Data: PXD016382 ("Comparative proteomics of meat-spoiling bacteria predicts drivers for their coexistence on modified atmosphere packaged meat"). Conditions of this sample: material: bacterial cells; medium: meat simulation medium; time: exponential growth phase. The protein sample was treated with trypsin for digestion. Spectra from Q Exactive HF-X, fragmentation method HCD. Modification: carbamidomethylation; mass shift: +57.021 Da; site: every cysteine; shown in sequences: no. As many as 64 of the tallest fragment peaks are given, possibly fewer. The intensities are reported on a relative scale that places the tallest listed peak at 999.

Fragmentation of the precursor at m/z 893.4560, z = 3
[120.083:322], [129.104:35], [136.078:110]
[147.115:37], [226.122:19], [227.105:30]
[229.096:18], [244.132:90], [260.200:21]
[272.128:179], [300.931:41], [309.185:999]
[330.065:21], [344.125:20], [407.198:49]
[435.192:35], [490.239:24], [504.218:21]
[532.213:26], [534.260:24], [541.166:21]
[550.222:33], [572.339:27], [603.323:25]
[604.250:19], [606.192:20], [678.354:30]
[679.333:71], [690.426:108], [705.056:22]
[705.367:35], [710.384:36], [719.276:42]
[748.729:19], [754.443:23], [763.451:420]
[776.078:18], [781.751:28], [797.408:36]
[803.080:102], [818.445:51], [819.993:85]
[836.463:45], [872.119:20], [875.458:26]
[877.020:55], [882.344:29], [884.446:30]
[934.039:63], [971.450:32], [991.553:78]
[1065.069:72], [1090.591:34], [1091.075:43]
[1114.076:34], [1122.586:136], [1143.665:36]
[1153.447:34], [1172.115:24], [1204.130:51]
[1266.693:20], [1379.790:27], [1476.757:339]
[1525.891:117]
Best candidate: N(deam)GVYDM(ox)DNNIPATITSHKPGYLIK
Posterior probability: 98%
Calculated monoisotopic mass: 2677.3058 Da | Precursor mass error: +15.1 ppm | Backbone bonds with an ion: 12 of 23 | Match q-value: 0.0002 | From protein: Formate acetyltransferase (pflB, A0AAW9KBM5) | Protein's organism: Carnobacterium maltaromaticum | Precursor neutral mass: 2677.346 Da | Order not fixed by the main ion series: N1-V3, P11-I14, T15-K18, P19-L22
Fragment assignments: 147.115 (y1) | 260.200 (y2) | 690.426 (y6) | 1143.665 (y10) | 572.339 (y10^2) | 1525.891 (y14) | 763.451 (y14^2) | 819.993 (y15^2) | 877.020 (y16^2) | 934.039 (y17^2) | 991.553 (y18^2) | 1065.069 (y19^2) | 1122.586 (y20^2) | 1204.130 (y21^2) | 803.080 (y21^3) | 272.128 (b3) | 435.192 (b4) | 550.222 (b5) | 129.104 (y1-H2O) | 754.443 (y14-H2O^2) | 1090.591 (y20-CH4SO^2) | 1114.076 (y20-NH3^2) | 1172.115 (y21-CH4SO^2) | 532.213 (b5-H2O) | 244.132 (a3) | 407.198 (a4) | 872.119 (precursor-CH4SO^3) | 344.125 (internal DNN) | 541.166 (internal YDM(ox)D) | 136.078 (immonium Y)